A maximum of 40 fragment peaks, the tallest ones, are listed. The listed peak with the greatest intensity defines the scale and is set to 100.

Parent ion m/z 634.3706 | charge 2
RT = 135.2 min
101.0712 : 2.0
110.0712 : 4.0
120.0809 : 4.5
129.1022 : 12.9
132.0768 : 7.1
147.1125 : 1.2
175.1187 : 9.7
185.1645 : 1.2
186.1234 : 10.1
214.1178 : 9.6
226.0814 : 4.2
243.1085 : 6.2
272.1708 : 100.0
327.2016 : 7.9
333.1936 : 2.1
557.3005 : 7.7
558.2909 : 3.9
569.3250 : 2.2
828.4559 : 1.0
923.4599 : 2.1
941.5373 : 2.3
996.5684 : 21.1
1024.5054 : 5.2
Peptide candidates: {"NVLLELAKDPR": 0.99}
Share of listed intensity explained: 72%
Protein match: Small-conductance mechanosensitive channel (PP_1353, Q88N63)
Protein positions: 202-212
Species: Pseudomonas putida
Ions assigned: {"175.12": "y1", "186.12": "a2", "214.12": "b2", "272.17": "y2", "327.20": "b3", "569.33": "b5", "828.46": "y7", "941.54": "y8", "996.57": "b9"}

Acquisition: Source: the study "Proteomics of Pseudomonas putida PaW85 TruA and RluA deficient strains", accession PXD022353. This one is from Pseudomonas putida KT2440. Recorded for this sample: strain: PaW85 (KT2440 isogenic); material: whole cells; genotype: truA deletion; medium: M9 glucose + casamino acids; time: mid-log phase. The enzyme used for digestion was trypsin. Mass spectrometer used: LTQ Orbitrap XL.